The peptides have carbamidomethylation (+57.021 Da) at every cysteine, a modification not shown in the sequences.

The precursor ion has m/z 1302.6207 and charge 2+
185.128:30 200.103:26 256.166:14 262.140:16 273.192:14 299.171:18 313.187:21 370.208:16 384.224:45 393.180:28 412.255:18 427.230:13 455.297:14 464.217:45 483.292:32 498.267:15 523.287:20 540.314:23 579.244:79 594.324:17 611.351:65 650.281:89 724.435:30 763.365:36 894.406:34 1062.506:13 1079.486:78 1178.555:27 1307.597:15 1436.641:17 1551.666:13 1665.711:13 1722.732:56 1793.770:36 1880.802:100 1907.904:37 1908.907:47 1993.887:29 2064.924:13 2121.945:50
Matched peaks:
y2 +DK: 262.140
y3 +M: 393.180
y4 +A: 464.217
y5 +N[Deamidated]: 579.244
y6 +A: 650.281
y7 +I: 763.365
y8 +M: 894.406
y10 +GQ: 1079.486
y11 +V: 1178.555
y12 +E: 1307.597
y13 +E: 1436.641
y14 +D: 1551.666
y15 +N: 1665.711
y16 +G: 1722.732
y17 +A: 1793.770
y18 +S: 1880.802
y19 +I: 1993.887
y20 +A: 2064.924
y21 +G: 2121.945
b2 +AI: 185.128
b3 +A: 256.166
b4 +Q: 384.224
b5 +V: 483.292
b6 +G: 540.314
b7 +A: 611.351
b8 +I: 724.435
b6-NH3: 523.287
b7-NH3: 594.324
a5: 455.297
int. AQ: 200.103
int. AQV: 299.171
int. IAQ: 313.187
int. IAQV: 412.255
Hits:
* AIAQVGAISAGNDEEVGQMIAN[Deamidated]AMDK (high)
Precursor error: +2.4 ppm; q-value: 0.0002; Protein match: Chaperonin GroEL 1 (groEL1, Q05972); Stretches of unproven order: A1-I2, G17-Q18, D25-K26

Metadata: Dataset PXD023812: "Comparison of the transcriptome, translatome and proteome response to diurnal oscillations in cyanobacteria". Origin (species): Synechocystis sp. PCC 6803 substr. GT-I. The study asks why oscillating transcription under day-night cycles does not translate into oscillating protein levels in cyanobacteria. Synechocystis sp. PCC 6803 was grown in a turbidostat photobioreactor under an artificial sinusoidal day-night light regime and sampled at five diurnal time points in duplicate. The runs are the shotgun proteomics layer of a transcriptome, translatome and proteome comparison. Sample details: strain: PCC 6803 substrain GT-I; material: cells; medium: BG-11; setting: turbidostat photobioreactor, artificial day-night light regime, 7% CO2. Proteins were digested with trypsin. Peptides were fragmented with HCD and the spectra were recorded on Q Exactive HF.